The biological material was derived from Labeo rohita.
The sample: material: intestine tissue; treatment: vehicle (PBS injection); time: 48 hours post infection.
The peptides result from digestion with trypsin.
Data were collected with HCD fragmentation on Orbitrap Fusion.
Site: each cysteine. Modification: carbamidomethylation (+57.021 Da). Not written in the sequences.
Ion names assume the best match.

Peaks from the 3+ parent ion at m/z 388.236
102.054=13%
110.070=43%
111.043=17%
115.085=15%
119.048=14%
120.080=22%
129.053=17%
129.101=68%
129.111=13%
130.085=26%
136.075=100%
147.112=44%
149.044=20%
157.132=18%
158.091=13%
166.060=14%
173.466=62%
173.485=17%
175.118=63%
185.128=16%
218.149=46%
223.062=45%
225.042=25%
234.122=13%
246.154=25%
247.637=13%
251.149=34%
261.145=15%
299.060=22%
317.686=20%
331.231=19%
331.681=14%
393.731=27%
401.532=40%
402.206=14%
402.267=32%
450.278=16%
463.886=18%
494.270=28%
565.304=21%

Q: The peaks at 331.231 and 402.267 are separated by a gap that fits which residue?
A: Gap of 71.036 observed, consistent with residue mass 71.037 for alanine (A).

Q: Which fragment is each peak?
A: 129.101 = y1-18; 218.149 = y2; 147.112 = y1; 110.070 = imm(H); 251.149 = b2; 402.267 = y4; 494.270 = b4; 130.085 = y1-17; 331.231 = y3; 331.681 = b6^2; 247.637 = b4^2

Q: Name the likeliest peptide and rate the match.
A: LHKDPAVALAK
Estimated probability: 0.99

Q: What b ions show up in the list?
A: b2, b4 and b6.

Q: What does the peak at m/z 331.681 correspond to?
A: Peak at m/z 331.681, assigned b6^2: the first 6 residues (LHKDPA), charge 2+.